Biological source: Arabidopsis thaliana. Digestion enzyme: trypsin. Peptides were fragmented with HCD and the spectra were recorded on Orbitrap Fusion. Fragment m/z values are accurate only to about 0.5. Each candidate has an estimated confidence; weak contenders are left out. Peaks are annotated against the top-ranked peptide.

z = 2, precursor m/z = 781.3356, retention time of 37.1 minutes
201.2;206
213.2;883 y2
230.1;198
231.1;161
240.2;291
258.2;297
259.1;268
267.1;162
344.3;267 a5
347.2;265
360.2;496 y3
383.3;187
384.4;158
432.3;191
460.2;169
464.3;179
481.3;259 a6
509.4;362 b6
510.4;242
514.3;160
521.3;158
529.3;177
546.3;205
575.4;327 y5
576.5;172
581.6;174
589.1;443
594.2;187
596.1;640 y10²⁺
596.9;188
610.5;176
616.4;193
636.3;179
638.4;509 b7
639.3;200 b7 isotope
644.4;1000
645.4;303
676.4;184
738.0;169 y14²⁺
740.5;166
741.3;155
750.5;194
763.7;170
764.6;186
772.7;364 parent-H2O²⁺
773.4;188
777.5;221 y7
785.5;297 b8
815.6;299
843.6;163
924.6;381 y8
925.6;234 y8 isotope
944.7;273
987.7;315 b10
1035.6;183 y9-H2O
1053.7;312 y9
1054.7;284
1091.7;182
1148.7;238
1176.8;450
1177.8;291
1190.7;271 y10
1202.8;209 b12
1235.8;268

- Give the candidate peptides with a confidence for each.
  SGGGIHEFSDSQFGH (99%)

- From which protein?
  Acetyl-CoA carboxylase 1 (ACC1, Q38970), residues 470 to 484 (not unique: other genes encoding it, 8).